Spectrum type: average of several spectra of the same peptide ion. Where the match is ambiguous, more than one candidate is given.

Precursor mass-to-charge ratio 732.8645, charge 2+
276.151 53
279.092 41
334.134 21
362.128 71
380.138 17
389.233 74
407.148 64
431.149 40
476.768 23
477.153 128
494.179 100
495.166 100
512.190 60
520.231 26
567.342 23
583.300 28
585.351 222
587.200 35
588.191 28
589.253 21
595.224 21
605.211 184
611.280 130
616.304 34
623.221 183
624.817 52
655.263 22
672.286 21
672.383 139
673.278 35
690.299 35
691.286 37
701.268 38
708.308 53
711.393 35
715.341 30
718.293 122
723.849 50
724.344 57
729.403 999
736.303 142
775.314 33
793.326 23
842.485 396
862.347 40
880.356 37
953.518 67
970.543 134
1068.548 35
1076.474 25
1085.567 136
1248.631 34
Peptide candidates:
1) ESYDQIGSPVIEK | 99%
Elemental formula: C64H101N15O24
Theoretical neutral mass: 1463.7144 Da
Bonds covered: 9 of 12
Stretches of unproven order: E1-S2, P9-V10, E12-K13
Interpreted peaks:
mz,ion
276.151,y2
389.233,y3
585.351,y5
672.383,y6
729.403,y7
842.485,y8
970.543,y9
1085.567,y10
1248.631,y11
624.817,y11(2+)
380.138,b3
495.166,b4
623.221,b5
736.303,b6
793.326,b7
880.356,b8
1076.474,b10
567.342,y5-H2O
711.393,y7-H2O
953.518,y9-NH3
476.768,y9-H2O(2+)
1068.548,y10-NH3
616.304,y11-NH3(2+)
362.128,b3-H2O
477.153,b4-H2O
605.211,b5-H2O
718.293,b6-H2O
775.314,b7-H2O
862.347,b8-H2O
595.224,a5
708.308,a6
723.849,p-H2O(2+)
724.344,p-NH3(2+)
279.092,internal-YD
407.148,internal-YDQ
494.179,internal-SYDQ
520.231,internal-YDQI

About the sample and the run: Species of origin: Zea mays. Acquired with CID fragmentation.